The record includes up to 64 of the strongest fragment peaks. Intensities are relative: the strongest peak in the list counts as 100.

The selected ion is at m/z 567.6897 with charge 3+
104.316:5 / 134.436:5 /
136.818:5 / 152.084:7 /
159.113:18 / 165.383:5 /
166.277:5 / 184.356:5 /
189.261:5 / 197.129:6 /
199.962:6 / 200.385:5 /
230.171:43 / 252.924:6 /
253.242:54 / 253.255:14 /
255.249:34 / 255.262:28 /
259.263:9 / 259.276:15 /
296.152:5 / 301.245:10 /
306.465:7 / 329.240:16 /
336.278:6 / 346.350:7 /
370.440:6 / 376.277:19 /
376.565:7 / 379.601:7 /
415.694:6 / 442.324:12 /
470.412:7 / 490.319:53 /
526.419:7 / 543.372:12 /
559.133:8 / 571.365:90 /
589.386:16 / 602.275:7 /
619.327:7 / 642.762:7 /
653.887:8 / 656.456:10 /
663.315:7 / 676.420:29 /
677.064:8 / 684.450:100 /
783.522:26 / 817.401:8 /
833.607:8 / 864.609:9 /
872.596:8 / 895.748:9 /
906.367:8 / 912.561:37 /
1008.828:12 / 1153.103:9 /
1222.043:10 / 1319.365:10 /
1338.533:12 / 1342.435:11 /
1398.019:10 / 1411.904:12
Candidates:
- [TMT6plex]-VLELVEISVNK[TMT6plex]	99%
Mods: a TMT 6/10/11-plex tag on the N-terminus and a TMT 6/10/11-plex tag on K11; Error: -1.0 ppm; Bond coverage: 10 of 10; Taxon: Mytilus galloprovincialis
What each peak is:
230.171	tag ion
301.245	a1
329.240	b1
376.277	y1
442.324	b2
490.319	y2
543.372	a3
571.365	b3
589.386	y3
656.456	a4
676.420	y4
684.450	b4
783.522	b5
912.561	b6

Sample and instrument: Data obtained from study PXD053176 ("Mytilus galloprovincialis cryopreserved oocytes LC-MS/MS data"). This sample is of Mytilus galloprovincialis origin. Sample details: material: oocytes; multiplexed conditions: seawater control, DMSO 1.5 M, ethylene glycol 1.5 M, each cryoprotectant with flash freezing or monitored slow freezing; fraction: 6. Digestion enzyme: trypsin. The mass spectrometer used for acquisition was LTQ Orbitrap Elite.